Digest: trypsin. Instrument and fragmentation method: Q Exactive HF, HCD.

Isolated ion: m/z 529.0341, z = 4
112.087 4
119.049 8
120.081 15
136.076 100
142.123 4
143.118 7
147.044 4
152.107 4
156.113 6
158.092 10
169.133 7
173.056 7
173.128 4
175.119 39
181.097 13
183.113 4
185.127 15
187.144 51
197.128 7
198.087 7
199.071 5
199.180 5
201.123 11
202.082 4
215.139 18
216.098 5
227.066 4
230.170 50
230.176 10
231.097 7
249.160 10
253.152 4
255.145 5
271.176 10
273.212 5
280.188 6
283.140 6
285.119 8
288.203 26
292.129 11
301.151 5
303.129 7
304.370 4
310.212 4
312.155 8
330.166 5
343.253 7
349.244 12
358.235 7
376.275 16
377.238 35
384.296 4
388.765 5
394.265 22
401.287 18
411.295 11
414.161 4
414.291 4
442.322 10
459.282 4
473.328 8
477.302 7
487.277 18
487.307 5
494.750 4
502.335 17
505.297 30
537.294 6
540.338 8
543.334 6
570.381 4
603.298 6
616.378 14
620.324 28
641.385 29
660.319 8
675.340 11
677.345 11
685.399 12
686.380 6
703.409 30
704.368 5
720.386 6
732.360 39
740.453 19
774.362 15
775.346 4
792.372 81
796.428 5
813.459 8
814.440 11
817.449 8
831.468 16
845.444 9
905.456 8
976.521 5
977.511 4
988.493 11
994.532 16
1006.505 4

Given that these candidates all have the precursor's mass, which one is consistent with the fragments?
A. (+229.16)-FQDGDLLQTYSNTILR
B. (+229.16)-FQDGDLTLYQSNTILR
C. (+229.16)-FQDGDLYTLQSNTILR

Choose B, (+229.16)-FQDGDLTLYQSNTILR.

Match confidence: 99%
Peak assignments:
175.119  y1+
288.203  y2+
401.287  y3+
502.335  y4+
616.378  y5+
703.409  y6+
831.468  y7+
994.532  y8+
377.238  b1+
505.297  b2+
620.324  b3+
677.345  b4+
792.372  b5+
905.456  b6+
1006.505  b7+
158.092  y1-NH3+
271.176  y2-NH3+
685.399  y6-H2O+
686.380  y6-NH3+
813.459  y7-H2O+
814.440  y7-NH3+
976.521  y8-H2O+
977.511  y8-NH3+
603.298  b3-NH3+
660.319  b4-NH3+
774.362  b5-H2O+
775.346  b5-NH3+
988.493  b7-H2O+
349.244  a1+
477.302  a2+
173.056  internal-DG
187.144  internal-LT-CO
197.128  internal-LT-H2O
198.087  internal-QS-H2O
202.082  internal-SN
215.139  internal-LT
216.098  internal-QS
285.119  internal-SNT-H2O
292.129  internal-YQ
303.129  internal-SNT
312.155  internal-DLT-H2O
330.166  internal-DLT
112.087  Imm-R-NH3
120.081  Imm-F
136.076  Imm-Y
230.170  cleaved tag